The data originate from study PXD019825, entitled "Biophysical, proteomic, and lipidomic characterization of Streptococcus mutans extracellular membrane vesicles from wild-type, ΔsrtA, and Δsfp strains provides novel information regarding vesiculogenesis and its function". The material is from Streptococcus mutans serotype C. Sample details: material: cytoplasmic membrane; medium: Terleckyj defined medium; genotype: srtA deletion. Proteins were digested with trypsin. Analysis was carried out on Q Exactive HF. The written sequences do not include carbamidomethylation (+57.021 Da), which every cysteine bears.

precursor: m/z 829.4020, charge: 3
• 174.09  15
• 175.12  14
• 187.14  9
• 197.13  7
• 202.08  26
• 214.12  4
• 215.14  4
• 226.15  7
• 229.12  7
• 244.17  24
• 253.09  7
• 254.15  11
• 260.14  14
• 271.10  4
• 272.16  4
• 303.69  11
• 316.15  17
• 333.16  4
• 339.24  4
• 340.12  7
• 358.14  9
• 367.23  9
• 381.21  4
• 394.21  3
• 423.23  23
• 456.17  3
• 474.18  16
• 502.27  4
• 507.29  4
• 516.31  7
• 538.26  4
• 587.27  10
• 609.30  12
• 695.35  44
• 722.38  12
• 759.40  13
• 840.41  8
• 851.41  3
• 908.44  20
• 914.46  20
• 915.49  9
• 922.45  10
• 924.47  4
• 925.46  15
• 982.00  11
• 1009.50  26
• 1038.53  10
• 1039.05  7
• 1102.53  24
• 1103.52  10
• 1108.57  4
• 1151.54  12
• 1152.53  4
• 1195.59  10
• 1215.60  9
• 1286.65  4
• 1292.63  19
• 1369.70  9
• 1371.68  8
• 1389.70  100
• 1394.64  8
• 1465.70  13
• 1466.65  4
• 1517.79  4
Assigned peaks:
175.12  y1
423.23  y3
538.26  y4
609.30  y5
722.38  y6
851.41  y7
908.44  y8
1009.50  y9
1108.57  y10
1195.59  y11
1292.63  y12
1389.70  y13
695.35  y13++
1517.79  y14
759.40  y14++
202.08  b2
1371.68  y13-H2O
271.10  b3-H2O
358.14  b4-H2O
174.09  a2
226.15  int. KP
229.12  int. DL
260.14  int. MK
316.15  int. SDL
381.21  int. PPSV
Likeliest peptide: NSSSFSDLMKPPSVTGELADFTR - 99%
Elemental formula: C107H168N28O38S | Precursor mass error: +1.9 ppm | Bonds covered: 14 of 22 | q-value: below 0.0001 | Protein: ATP-dependent Clp protease ATP-binding subunit (IGS65_006955, A0AAX1K1P5) | Position in protein: 176-198 | Protein's organism: Streptococcus mutans | Measured neutral mass: 2485.184 Da | Stretches of unproven order: N1-S2, S3-M9, F21-T22